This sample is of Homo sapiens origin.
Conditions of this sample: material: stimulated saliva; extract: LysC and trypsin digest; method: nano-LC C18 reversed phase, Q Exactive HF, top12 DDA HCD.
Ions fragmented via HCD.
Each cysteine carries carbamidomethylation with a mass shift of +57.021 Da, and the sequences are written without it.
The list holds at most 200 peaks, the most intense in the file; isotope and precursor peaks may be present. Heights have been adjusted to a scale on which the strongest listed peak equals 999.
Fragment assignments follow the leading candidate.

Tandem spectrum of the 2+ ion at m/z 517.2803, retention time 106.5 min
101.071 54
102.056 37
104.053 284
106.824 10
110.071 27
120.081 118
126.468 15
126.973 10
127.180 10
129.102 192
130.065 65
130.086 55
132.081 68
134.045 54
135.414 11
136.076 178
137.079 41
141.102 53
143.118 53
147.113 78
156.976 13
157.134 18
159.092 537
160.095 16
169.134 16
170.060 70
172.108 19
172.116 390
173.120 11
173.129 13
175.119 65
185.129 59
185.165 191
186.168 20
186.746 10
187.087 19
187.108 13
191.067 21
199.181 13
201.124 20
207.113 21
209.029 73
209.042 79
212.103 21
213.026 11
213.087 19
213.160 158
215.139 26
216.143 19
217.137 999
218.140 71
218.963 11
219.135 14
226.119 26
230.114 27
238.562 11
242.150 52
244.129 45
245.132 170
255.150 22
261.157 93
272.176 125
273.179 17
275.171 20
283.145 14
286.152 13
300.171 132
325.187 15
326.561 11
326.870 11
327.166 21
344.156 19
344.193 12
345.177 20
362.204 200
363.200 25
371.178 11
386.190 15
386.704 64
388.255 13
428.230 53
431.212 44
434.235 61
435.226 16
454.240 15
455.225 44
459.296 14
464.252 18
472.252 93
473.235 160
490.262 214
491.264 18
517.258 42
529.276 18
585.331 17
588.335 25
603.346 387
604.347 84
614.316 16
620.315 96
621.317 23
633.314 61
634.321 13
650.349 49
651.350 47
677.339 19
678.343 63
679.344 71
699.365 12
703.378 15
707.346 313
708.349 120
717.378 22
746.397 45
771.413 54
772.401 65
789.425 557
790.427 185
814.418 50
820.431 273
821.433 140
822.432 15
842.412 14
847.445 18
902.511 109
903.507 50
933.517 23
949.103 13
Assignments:
101.071: Q immonium
104.053: M immonium
129.102: y1-H2O
130.086: y1-NH3
147.113: y1
159.092: W immonium
160.095: W immonium isotope
212.103: QT-H2O internal
217.137: a2
218.140: a2 isotope
230.114: QT internal
242.150: LQ internal
244.129: y2-NH3
245.132: b2
261.157: y2
272.176: LW-CO internal
273.179: LW-CO internal isotope
300.171: LW internal
344.156: QTN internal
344.193: y3-H2O
345.177: y3-NH3
362.204: y3
386.704: y6-NH3++
428.230: WLQ internal
431.212: b3
472.252: y4-H2O
473.235: y4-NH3
490.262: y4
491.264: y4 isotope
529.276: WLQT internal
585.331: y5-H2O
603.346: y5
604.347: y5 isotope
771.413: y6-H2O
772.401: y6-NH3
789.425: y6
790.427: y6 isotope
902.511: y7
903.507: y7 isotope
Rank 1: MLWLQTNK - almost certain, 99%
Mods: none | Monoisotopic mass: 1032.5426 Da | Precursor error: +3.3 ppm | Bond coverage: 7 of 7 | Organism: Homo sapiens